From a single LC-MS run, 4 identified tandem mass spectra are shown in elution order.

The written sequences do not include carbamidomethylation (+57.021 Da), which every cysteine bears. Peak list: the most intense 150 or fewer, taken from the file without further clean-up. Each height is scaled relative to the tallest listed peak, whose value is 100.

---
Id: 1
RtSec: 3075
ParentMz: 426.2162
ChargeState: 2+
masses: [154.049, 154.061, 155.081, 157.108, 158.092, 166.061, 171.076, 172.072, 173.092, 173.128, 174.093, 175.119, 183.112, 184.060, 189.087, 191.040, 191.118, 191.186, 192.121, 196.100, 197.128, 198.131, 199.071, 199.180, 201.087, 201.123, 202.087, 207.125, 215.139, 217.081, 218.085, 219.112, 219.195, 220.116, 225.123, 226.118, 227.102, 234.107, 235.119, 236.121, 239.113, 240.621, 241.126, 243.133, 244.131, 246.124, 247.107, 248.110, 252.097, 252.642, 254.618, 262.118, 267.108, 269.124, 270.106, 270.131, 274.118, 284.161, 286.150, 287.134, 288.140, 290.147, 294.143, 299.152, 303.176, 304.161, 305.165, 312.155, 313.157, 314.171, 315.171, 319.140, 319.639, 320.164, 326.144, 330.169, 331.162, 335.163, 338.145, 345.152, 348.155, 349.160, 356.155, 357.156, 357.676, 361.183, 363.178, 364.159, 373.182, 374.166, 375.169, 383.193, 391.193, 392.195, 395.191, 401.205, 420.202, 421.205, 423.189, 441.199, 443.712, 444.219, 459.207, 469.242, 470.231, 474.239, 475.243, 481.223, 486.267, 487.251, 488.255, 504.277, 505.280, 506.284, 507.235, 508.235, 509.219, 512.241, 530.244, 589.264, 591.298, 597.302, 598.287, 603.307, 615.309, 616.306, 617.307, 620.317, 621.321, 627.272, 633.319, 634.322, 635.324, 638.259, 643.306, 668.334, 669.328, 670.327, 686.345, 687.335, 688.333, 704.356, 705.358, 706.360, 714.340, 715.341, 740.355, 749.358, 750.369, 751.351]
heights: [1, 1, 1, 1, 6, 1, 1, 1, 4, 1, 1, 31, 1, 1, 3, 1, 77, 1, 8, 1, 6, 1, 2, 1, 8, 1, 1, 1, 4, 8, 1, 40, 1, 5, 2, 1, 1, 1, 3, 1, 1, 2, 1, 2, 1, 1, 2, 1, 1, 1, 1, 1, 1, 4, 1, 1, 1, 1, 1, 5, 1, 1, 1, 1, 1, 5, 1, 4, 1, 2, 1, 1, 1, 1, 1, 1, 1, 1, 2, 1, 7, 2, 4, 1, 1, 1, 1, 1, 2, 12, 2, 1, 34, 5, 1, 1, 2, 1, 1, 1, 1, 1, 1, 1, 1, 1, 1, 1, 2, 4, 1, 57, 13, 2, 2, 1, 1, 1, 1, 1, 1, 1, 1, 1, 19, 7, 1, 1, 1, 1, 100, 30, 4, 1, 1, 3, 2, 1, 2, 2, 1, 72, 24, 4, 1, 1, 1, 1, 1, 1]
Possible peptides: {"FAELSER": "very strong"}
What each peak is: 157.108 y(1)-H2O, 158.092 y(1)-NH3, 173.092 int. AE-CO, 173.128 int. LS-CO, 175.119 y(1), 183.112 int. LS-H2O, 189.087 int. SE-CO, 191.118 a(2), 192.121 a(2) iso1, 199.071 int. SE-H2O, 201.087 int. AE, 201.123 int. LS, 215.139 int. EL-CO, 217.081 int. SE, 218.085 int. SE iso1, 219.112 b(2), 220.116 b(2) iso1, 225.123 int. EL-H2O, 243.133 int. EL, 244.131 y(4)-NH3^2, 252.642 y(4)^2, 286.150 y(2)-H2O, 287.134 y(2)-NH3, 288.140 y(2)-NH3 iso1, 304.161 y(2), 305.165 y(2) iso1, 314.171 int. AEL, 348.155 b(3), 349.160 b(3) iso1, 373.182 y(3)-H2O, 374.166 y(3)-NH3, 375.169 y(3)-NH3 iso1, 391.193 y(3), 392.195 y(3) iso1, 401.205 int. AELS, 459.207 int. ELSE, 486.267 y(4)-H2O, 487.251 y(4)-NH3, 488.255 y(4)-NH3 iso1, 504.277 y(4), 505.280 y(4) iso1, 506.284 y(4) iso2, 615.309 y(5)-H2O, 633.319 y(5), 634.322 y(5) iso1, 635.324 y(5) iso2, 686.345 y(6)-H2O, 687.335 y(6)-NH3, 688.333 y(6)-NH3 iso1, 704.356 y(6), 705.358 y(6) iso1, 706.360 y(6) iso2

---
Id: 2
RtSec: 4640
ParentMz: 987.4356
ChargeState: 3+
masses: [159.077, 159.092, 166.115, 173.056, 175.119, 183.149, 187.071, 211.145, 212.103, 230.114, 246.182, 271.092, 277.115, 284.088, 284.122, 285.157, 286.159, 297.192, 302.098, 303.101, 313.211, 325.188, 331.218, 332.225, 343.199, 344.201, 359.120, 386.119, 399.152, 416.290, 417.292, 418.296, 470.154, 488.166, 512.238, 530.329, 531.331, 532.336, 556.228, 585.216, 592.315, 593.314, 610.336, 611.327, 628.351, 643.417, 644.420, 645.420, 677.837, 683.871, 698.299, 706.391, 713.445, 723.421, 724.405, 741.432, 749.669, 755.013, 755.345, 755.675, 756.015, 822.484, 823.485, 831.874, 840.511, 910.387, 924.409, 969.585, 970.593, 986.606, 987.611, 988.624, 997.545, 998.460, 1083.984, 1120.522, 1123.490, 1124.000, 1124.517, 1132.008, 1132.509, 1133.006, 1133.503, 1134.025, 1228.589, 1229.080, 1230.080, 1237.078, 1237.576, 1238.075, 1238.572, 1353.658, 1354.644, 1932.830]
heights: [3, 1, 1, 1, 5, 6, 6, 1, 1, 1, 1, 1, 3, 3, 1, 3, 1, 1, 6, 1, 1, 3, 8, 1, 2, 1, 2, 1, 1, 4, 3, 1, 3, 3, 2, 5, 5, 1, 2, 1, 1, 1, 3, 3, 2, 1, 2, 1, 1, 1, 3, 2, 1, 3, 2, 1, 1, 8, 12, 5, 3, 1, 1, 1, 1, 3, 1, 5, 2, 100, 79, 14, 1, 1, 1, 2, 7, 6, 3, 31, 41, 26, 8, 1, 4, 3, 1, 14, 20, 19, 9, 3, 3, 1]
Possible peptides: {"GEDGEPIPGNFNAGHDYGTAGLSEEDRR": "strong"}
What each peak is: 159.077 a(2), 166.115 y(2)^2, 173.056 int. DG, 175.119 y(1), 183.149 int. PI-CO, 187.071 b(2), 211.145 int. PI, 212.103 int. GTA-H2O, 230.114 int. GTA, 284.088 b(3)-H2O, 284.122 int. GEP, 302.098 b(3), 303.101 b(3) iso1, 313.211 y(2)-H2O, 331.218 y(2), 343.199 int. TAGL, 359.120 b(4), 399.152 int. DGEP, 470.154 b(5)-H2O, 488.166 b(5), 585.216 b(6), 698.299 b(7), 831.874 y(15)^2, 924.409 y(17)^2, 1123.490 y(21)-NH3^2, 1124.000 y(21)-NH3^2 iso1, 1132.008 y(21)^2, 1132.509 y(21)^2 iso1, 1133.006 y(21)^2 iso2, 1133.503 y(21)^2 iso3, 1237.078 y(23)^2, 1237.576 y(23)^2 iso1, 1238.075 y(23)^2 iso2, 1238.572 y(23)^2 iso3

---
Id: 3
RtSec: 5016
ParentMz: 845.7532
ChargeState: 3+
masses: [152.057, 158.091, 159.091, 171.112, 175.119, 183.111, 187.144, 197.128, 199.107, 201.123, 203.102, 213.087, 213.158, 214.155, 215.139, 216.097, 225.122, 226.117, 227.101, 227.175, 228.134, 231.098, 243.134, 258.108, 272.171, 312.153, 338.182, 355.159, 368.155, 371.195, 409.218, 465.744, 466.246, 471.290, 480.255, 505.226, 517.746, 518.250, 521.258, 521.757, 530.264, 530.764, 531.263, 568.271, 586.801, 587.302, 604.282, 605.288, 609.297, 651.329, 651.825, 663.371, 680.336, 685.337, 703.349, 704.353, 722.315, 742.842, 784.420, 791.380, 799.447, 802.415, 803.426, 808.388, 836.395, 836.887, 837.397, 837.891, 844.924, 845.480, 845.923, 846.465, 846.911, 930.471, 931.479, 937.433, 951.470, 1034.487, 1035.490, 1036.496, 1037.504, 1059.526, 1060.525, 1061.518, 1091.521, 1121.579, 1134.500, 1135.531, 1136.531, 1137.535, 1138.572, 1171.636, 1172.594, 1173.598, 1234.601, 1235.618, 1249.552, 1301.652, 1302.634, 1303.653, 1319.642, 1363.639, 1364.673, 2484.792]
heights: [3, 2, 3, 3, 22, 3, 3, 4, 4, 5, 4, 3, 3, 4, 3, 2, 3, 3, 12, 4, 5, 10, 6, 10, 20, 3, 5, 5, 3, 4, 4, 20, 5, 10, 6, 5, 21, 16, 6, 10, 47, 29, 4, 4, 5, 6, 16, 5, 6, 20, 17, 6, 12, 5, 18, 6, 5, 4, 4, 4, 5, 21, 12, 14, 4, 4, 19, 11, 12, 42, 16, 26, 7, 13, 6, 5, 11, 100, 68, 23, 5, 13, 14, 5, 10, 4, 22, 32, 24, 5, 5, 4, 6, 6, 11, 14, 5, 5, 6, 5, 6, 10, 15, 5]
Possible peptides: {"ETHHVVVQELEVTPEQAEAAYR": "very strong"}
What each peak is: 158.091 y(1)-NH3, 171.112 int. TP-CO, 175.119 y(1), 183.111 int. VT-H2O, 199.107 int. TP, 201.123 int. VT, 203.102 a(2), 213.087 b(2)-H2O, 215.139 int. EL-CO, 225.122 int. EL-H2O, 227.101 int. PE, 228.134 int. VQ, 231.098 b(2), 243.134 int. EL, 258.108 int. QE, 338.182 y(2), 355.159 int. PEQ, 368.155 b(3), 409.218 y(3), 465.744 b(8)^2, 466.246 b(8)^2 iso1, 480.255 y(4), 517.746 y(9)^2, 518.250 y(9)^2 iso1, 521.258 b(9)-H2O^2, 521.757 b(9)-NH3^2, 530.264 b(9)^2, 530.764 b(9)^2 iso1, 531.263 b(9)^2 iso2, 568.271 y(10)^2, 586.801 b(10)^2, 587.302 b(10)^2 iso1, 604.282 b(5), 605.288 b(5) iso1, 609.297 y(5), 651.329 b(11)^2, 651.825 b(11)^2 iso1, 680.336 y(6), 685.337 b(6)-H2O, 703.349 b(6), 704.353 b(6) iso1, 784.420 b(7)-H2O, 791.380 y(7)-NH3, 802.415 b(7), 803.426 b(7) iso1, 808.388 y(7), 930.471 b(8), 931.479 b(8) iso1, 937.433 y(8), 1034.487 y(9), 1035.490 y(9) iso1, 1036.496 y(9) iso2, 1037.504 y(9) iso3, 1059.526 b(9), 1060.525 b(9) iso1, 1135.531 y(10), 1136.531 y(10) iso1, 1137.535 y(10) iso2, 1172.594 b(10), 1173.598 b(10) iso1, 1234.601 y(11), 1301.652 b(11), 1363.639 y(12)

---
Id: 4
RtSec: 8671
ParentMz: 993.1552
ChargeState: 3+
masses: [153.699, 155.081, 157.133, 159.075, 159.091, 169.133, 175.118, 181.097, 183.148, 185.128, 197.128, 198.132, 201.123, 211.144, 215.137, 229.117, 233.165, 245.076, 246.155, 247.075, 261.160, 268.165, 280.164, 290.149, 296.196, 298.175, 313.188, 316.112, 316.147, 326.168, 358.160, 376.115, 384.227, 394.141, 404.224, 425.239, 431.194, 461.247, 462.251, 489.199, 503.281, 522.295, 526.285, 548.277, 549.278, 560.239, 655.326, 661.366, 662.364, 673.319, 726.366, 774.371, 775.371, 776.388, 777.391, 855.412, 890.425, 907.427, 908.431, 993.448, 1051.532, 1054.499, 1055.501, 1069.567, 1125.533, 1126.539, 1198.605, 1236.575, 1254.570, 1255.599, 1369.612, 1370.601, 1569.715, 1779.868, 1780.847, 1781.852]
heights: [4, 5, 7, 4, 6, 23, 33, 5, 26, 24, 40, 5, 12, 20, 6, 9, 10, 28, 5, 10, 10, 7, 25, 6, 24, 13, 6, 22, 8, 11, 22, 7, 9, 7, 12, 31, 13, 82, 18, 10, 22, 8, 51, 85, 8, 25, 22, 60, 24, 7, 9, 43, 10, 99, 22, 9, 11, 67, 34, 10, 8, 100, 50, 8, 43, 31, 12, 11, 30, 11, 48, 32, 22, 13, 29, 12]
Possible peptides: {"ALMDELTPVVEPLSLDEAFMDLSGTQR": "very strong"}
What each peak is: 157.133 a(2), 159.075 int. GT, 169.133 int. PV-CO, 175.118 y(1), 183.148 int. PL-CO, 185.128 b(2), 197.128 int. PV, 198.132 int. PV iso1, 201.123 int. LS, 211.144 int. PL, 215.137 int. LT, 229.117 int. VE, 245.076 int. DE, 247.075 int. MD, 280.164 int. TPV-H2O, 296.196 int. PVV, 298.175 int. TPV, 316.112 int. DEA, 316.147 int. SLD, 326.168 int. VEP, 358.160 int. DEL, 376.115 int. MDE, 394.141 int. FMD, 404.224 y(3), 425.239 int. PVVE, 431.194 b(4), 461.247 y(4), 462.251 y(4) iso1, 489.199 int. LMDE, 526.285 int. PLSLD, 548.277 y(5), 549.278 y(5) iso1, 560.239 b(5), 655.326 int. PLSLDE, 661.366 y(6), 662.364 y(6) iso1, 673.319 b(6), 774.371 b(7), 775.371 b(7) iso1, 776.388 y(7), 777.391 y(7) iso1, 890.425 y(16)^2, 907.427 y(8), 908.431 y(8) iso1, 1051.532 b(10)-H2O, 1054.499 y(9), 1055.501 y(9) iso1, 1069.567 b(10), 1125.533 y(10), 1126.539 y(10) iso1, 1198.605 b(11), 1236.575 y(11)-H2O, 1254.570 y(11), 1369.612 y(12), 1569.715 y(14), 1779.868 y(16)

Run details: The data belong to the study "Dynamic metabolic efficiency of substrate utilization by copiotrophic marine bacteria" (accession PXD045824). Species in the dataset: Alteromonas macleodii and Ruegeria pomeroyi DSS-3. The sample: strain: DSS-3; material: cells; medium: acetate. The digestion used trypsin. Data acquired on Orbitrap Fusion.